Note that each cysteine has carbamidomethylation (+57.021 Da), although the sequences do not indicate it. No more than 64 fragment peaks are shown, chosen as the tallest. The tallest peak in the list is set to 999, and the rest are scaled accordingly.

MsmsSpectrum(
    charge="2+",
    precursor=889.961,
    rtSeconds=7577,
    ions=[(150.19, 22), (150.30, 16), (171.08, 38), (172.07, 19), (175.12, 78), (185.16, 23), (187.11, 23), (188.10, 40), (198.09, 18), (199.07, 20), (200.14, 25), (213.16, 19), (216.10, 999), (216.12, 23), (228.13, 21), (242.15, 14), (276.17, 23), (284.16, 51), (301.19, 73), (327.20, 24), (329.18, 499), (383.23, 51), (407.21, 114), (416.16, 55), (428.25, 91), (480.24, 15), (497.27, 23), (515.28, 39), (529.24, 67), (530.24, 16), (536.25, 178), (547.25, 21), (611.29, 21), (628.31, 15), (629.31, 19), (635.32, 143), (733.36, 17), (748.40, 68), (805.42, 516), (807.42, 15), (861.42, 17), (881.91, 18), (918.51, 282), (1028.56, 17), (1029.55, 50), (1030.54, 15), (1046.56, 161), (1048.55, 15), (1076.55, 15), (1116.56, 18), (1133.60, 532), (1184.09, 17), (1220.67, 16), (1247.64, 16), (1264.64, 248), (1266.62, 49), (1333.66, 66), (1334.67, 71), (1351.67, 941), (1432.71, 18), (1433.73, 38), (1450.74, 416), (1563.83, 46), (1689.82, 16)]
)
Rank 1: TNIVSMSQLGLVEMTR (near certain)
PTMs: none | Monoisotopic mass: 1777.9066 Da | Share of listed intensity explained: 89% | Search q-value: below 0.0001 | Neutral mass: 1777.907 Da | Order taken from the database: T1-N2
Ions assigned: 175.12 y_1, 185.16 internal IV-CO, 187.11 internal VS, 188.10 a_2, 198.09 b_2-H2O, 199.07 b_2-NH3, 200.14 internal NI-CO, 213.16 internal IV, 216.10 b_2, 228.13 internal NI, 242.15 internal QL, 276.17 y_2, 301.19 a_3, 327.20 internal NIV, 329.18 b_3, 407.21 y_3, 428.25 b_4, 497.27 b_5-H2O, 515.28 b_5, 536.25 y_4, 628.31 b_6-H2O, 635.32 y_5, 733.36 b_7, 748.40 y_6, 805.42 y_7, 861.42 b_8, 918.51 y_8, 1028.56 y_9-H2O, 1029.55 y_9-NH3, 1046.56 y_9, 1133.60 y_10, 1264.64 y_11, 1333.66 y_12-H2O, 1334.67 y_12-H2O isotope, 1351.67 y_12, 1450.74 y_13, 1563.83 y_14

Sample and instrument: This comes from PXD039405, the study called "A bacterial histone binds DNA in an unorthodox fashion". Sample details: organism: Bdellovibrio bacteriovorus; material: cells; extract: whole cell extract; method: Q Exactive, HCD, 120 min gradient. The proteins were cleaved with trypsin. Ion dissociation was performed by HCD.